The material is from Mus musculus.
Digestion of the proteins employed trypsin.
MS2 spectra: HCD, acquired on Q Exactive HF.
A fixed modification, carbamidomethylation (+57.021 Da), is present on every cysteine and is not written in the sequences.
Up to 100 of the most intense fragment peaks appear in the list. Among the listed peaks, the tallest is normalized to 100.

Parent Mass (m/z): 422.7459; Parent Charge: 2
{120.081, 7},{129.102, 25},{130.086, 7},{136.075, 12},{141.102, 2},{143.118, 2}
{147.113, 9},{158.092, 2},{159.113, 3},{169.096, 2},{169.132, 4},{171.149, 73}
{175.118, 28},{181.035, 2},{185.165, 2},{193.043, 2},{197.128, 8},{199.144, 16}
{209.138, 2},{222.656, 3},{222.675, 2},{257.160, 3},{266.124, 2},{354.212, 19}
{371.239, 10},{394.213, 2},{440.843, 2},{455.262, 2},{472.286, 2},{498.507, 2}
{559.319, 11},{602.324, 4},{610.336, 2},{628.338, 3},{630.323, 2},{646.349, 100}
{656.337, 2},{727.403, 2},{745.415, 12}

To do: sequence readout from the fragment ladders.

Charge 2+ and m/z 422.7459 put the neutral mass of the precursor at 843.477 Da.

Reading the y ions from the C-terminus, with water plus a proton (19.018) as the start:
y1 175.118: +156.100 = R
y3 371.239: +196.121 = a gap that could be P + V
y4 472.286: +101.047 = T
y5 559.319: +87.033 = S
y6 646.349: +87.030 = S
y7 745.415: +99.066 = V
From the last y ion to the whole peptide (MH+): 99.07 = V

Putting the steps together: VVSST<196.121>R. This is not a full sequence.

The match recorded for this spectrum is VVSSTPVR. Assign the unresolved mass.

196.121: PV, 196.121 by calculation
Its calculated mass is 843.481 Da, and the precursor gives 843.477.

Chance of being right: 0.99
Peaks accounted for:
y6 646.349
a2 171.149
y1 175.118
y3-NH3 354.212
b2 199.144
y7 745.415
y5 559.319
y3 371.239
int(PV) 197.128
int(PV-CO) 169.132
y6-H2O 628.338
y2-NH3 257.160
y4 472.286
y4-NH3 455.262
y1-NH3 158.092
y7-H2O 727.403